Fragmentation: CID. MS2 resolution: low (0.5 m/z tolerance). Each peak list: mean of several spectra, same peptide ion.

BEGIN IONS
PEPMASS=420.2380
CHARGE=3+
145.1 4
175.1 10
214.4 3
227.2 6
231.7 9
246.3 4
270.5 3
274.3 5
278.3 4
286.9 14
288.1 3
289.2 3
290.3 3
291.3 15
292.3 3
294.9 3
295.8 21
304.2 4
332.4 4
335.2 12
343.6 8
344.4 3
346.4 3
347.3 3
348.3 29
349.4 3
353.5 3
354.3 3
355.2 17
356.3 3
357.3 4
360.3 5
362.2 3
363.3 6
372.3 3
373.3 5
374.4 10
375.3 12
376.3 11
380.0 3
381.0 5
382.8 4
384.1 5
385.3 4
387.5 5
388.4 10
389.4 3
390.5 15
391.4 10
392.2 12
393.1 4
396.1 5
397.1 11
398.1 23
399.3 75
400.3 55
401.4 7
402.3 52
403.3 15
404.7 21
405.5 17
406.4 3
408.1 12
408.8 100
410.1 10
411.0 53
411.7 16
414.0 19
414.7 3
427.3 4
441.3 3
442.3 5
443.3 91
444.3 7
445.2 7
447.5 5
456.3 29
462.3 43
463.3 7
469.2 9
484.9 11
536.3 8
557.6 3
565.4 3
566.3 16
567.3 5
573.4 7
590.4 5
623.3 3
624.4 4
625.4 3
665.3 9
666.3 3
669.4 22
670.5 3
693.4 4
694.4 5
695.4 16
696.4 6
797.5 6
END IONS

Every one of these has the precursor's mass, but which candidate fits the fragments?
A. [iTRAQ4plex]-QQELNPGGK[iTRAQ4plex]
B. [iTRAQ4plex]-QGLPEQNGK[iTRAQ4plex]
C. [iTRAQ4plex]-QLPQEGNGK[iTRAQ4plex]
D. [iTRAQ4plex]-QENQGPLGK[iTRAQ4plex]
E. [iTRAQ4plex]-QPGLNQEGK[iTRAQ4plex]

[iTRAQ4plex]-QGLPEQNGK[iTRAQ4plex], listed as B.

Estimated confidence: 0.99
Ions assigned: y1 = 291.3 | y2 = 348.3 | y3 = 462.3 | y3++ = 231.7 | y4 = 590.4 | y4++ = 295.8 | y5++ = 360.3 | y6++ = 408.8 | b3 = 443.3 | b5 = 669.4 | b5++ = 335.2 | b6 = 797.5 | b6++ = 399.3 | b6-H2O++ = 390.5 | b7++ or y7-H2O++ = 456.3 | b8++ or y8-H2O++ = 484.9 | y3 M+1 = 463.3 | b5 M+1 = 670.5